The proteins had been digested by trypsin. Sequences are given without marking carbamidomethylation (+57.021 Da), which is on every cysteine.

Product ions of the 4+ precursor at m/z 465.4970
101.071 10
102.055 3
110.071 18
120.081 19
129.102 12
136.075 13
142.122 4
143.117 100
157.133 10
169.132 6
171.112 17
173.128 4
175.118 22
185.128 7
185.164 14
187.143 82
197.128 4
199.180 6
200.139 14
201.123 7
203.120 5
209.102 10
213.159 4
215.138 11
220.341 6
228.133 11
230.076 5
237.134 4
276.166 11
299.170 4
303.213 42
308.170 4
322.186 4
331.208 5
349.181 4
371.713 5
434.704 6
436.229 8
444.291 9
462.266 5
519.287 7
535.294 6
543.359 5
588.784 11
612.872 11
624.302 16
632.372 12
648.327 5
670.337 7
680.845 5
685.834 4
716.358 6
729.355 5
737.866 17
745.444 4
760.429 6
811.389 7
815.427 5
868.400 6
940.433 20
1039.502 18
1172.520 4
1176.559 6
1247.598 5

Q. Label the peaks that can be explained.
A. 175.118 -> y1 | 303.213 -> y2 | 519.287 -> y4 | 648.327 -> y5 | 811.389 -> y6 | 940.433 -> y7 | 1039.502 -> y8 | 1176.559 -> y9 | 588.784 -> y9 2+ | 1247.598 -> y10 | 624.302 -> y10 2+ | 680.845 -> y11 2+ | 737.866 -> y12 2+ | 171.112 -> b2 | 729.355 -> y12-NH3 2+ | 143.117 -> a2 | 157.133 -> internal-IA-CO | 185.128 -> internal-IA | 187.143 -> internal-IT-CO | 197.128 -> internal-IT-H2O | 200.139 -> internal-IN-CO | 209.102 -> internal-AH | 215.138 -> internal-IT | 228.133 -> internal-IN | 237.134 -> internal-HV | 299.170 -> internal-NIA | 308.170 -> internal-AHV | 322.186 -> internal-IAH | 436.229 -> internal-NIAH | 102.055 -> imm(E) | 110.071 -> imm(H) | 136.075 -> imm(Y)

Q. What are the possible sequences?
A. GITINIAHVEYETDKR
How sure: very high, 99%